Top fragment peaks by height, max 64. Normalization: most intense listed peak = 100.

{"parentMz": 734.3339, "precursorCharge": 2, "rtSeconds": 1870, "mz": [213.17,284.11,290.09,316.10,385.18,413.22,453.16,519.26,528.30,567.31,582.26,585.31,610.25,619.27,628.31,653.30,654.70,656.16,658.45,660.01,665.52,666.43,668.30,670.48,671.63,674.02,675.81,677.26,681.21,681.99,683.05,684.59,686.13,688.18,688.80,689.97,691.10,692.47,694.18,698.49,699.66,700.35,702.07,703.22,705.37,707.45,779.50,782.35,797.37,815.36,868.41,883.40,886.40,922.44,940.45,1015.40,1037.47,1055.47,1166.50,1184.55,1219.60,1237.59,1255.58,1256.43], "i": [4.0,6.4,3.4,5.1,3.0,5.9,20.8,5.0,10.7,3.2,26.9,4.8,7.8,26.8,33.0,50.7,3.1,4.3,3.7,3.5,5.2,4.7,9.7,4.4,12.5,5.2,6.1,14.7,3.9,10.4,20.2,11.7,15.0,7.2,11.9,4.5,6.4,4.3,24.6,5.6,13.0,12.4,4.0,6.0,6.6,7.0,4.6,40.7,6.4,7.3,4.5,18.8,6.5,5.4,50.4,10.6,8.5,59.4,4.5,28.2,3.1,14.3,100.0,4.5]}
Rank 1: VIAEDGTEAEYDR (firm, 99%)
Modified residues: none
Elemental formula: C61H94N16O26
Monoisotopic mass: 1466.6525 Da
Cleavages seen: 10 of 12
Precursor neutral mass: 1466.653 Da
Order not shown by the fragments: V1-I2, D12-R13
Interpreted peaks:
mz,ion
290.09,y2
453.16,y3
582.26,y4
653.30,y5
782.35,y6
883.40,y7
940.45,y8
1055.47,y9
1184.55,y10
1255.58,y11
628.31,y11^2
213.17,b2
284.11,b3
413.22,b4
528.30,b5
585.31,b6
815.36,b8
886.40,b9
1015.40,b10
922.44,y8-H2O
1037.47,y9-H2O
1166.50,y10-H2O
1237.59,y11-H2O
619.27,y11-H2O^2
567.31,b6-H2O
668.30,b7-H2O
797.37,b8-H2O
868.41,b9-H2O
385.18,a4
658.45,a7
1256.43,y11 iso1

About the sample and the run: The proteins had been digested by trypsin. Fragments were measured at unit resolution, so match them within 0.5 m/z.